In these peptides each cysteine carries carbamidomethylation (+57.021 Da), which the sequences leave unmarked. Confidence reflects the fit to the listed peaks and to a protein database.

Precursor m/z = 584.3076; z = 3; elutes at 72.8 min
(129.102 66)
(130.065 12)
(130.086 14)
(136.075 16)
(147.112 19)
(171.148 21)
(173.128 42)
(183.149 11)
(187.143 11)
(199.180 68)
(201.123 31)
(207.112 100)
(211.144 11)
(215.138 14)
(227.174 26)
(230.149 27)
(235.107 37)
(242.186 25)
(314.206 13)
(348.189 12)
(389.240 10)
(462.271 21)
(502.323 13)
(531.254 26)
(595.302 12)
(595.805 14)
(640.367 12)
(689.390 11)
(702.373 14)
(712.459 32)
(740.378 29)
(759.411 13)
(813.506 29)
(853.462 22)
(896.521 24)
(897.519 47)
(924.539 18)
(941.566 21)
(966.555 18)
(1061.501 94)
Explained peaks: [(207.112, "a2"), (1061.501, "y9"), (235.107, "b2"), (531.254, "y9++"), (462.271, "y4"), (702.373, "y12++"), (595.805, "y10++ 13C"), (348.189, "b3"), (595.302, "y10++"), (689.390, "y6")]
Likeliest peptide: SFLITKPCDNLSSLR
Reliability: 90%
Mods: only the fixed ones
Elemental formula: C76H127N21O24S
Calculated monoisotopic mass: 1749.9084 Da
Intensity explained: 32%
Cleavages seen: 6 of 14
From protein: Dolichyl-phosphate-mannose--protein mannosyltransferase 5 (PMT5, P52867)
Protein's organism: Saccharomyces cerevisiae

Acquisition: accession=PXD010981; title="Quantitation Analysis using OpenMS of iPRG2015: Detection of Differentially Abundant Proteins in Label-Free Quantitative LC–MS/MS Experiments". Derived from Saccharomyces cerevisiae. Benchmark study testing how statistical analysis affects the detection of differentially abundant proteins in label-free LC-MS/MS. Four samples with a constant yeast tryptic digest background were spiked with six proteins at different known amounts, and each sample was analysed in three acquisitions. This project holds the OpenMS analysis exported to mzTab. Experimental condition: strain: S288c (ATCC 204508); material: tryptic digest of whole cells with spiked-in protein digests; spike-in mixture: sample 1. The digestion used trypsin. The measurements used Q Exactive as the mass spectrometer and HCD for fragmentation.